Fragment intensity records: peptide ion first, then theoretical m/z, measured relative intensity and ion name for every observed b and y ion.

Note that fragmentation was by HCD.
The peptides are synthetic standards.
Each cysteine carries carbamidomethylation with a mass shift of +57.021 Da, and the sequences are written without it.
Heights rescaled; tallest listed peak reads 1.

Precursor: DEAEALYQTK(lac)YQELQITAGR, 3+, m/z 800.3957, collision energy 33
175.119:0.94(y1) 232.140:0.33(y2) 245.077:0.16(b2) 303.178:0.21(y3) 404.225:1.00(y4) 444.251:0.20(y8++) 517.309:0.60(y5) 645.368:0.82(y6) 758.452:0.41(y7) 887.495:0.55(y8)

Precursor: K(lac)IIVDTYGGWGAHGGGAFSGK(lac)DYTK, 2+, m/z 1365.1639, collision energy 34
147.113:0.12(y1) 248.160:0.21(y2) 314.207:1.00(b2) 411.224:0.21(y3) 427.292:0.65(b3) 526.251:0.24(y4) 1017.489:0.23(y8) 1259.590:0.55(y12) 1396.649:0.34(y13) 1524.708:0.26(y15)

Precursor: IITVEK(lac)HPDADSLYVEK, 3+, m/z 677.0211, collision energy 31
147.113:0.28(y1) 227.175:0.59(b2) 276.155:0.28(y2) 328.223:0.08(b3) 375.224:0.17(y3) 427.292:0.01(b4) 538.287:0.13(y4) 556.334:0.01(b5) 568.777:0.11(y10++) 588.817:0.02(b10++)
637.307:0.14(y11++) 646.330:0.01(b11++) 651.371:0.01(y5) 737.365:0.17(y12++) 738.403:0.13(y6) 746.388:0.01(b13++) 801.886:0.20(y13++) 851.420:0.19(y14++) 853.430:0.04(y7) 901.944:1.00(y15++)
924.467:0.05(y8) 958.486:0.16(y16++) 1039.494:0.05(y9) 1136.547:0.65(y10) 1176.626:0.01(b10) 1273.606:0.15(y11) 1378.685:0.01(b12) 1473.722:0.02(y12) 1602.765:0.01(y13)

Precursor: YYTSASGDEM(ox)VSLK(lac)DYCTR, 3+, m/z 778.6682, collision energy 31
175.119:1.00(y1) 276.167:0.53(y2) 327.134:0.59(b2) 428.182:0.13(b3) 457.705:0.43(y6++) 599.261:0.10(y4) 673.283:0.01(b6) 680.815:0.09(y10++) 730.304:0.03(b7) 845.331:0.07(b8)
974.374:0.30(b9) 1220.478:0.02(b11) 1307.510:0.06(b12)

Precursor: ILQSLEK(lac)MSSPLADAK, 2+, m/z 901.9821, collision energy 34
147.113:0.34(y1) 218.150:0.36(y2) 227.175:0.43(b2) 333.177:0.27(y3) 355.234:0.19(b3) 404.214:0.22(y4) 442.266:0.16(b4) 595.310:0.07(b10++) 614.351:1.00(y6) 701.383:0.43(y7)
788.415:0.63(y8) 845.440:0.17(y15++) 919.455:0.64(y9) 1119.571:0.54(y10) 1248.614:0.49(y11) 1361.698:0.19(y12) 1448.730:0.39(y13)

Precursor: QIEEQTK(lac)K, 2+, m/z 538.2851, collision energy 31
147.113:0.74(y1) 242.150:0.11(b2) 347.229:0.25(y2) 417.714:0.02(y6++) 448.277:0.54(y3) 465.232:0.02(b7++) 500.235:0.07(b4) 576.335:0.33(y4) 628.294:0.07(b5) 705.378:0.54(y5)
834.420:1.00(y6) 947.504:0.07(y7)